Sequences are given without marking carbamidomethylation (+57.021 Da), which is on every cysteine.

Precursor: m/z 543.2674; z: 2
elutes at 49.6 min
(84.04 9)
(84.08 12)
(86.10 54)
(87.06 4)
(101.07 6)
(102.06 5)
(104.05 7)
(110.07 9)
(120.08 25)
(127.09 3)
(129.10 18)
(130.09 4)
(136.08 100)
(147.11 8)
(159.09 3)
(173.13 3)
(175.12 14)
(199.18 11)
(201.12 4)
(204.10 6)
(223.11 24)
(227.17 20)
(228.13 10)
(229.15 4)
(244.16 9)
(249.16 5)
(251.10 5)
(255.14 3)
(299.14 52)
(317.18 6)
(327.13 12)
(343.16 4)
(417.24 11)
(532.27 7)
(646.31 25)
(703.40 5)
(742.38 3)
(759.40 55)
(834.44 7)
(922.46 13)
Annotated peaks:
175.12  y1
417.24  y3
532.27  y4
646.31  y5
759.40  y6
922.46  y7
327.13  b2
299.14  a2
228.13  internal LN
343.16  internal LND
84.04  imm(E-H2O)
86.10  imm(L/I)
87.06  imm(N)
102.06  imm(E)
136.08  imm(Y)
First choice: YYLNDLER [very high]
Modifications: none
Elemental formula: C49H72N12O16
Monoisotopic mass: 1084.5189 Da
Precursor mass error: +1.2 ppm
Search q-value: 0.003
Stretches of unproven order: L6-E7

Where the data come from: Species sampled: Homo sapiens. The sample: material: healthy skin; clinical group: healthy volunteer. Digestion protease: trypsin. Peptides were fragmented with HCD and the spectra were recorded on Q Exactive.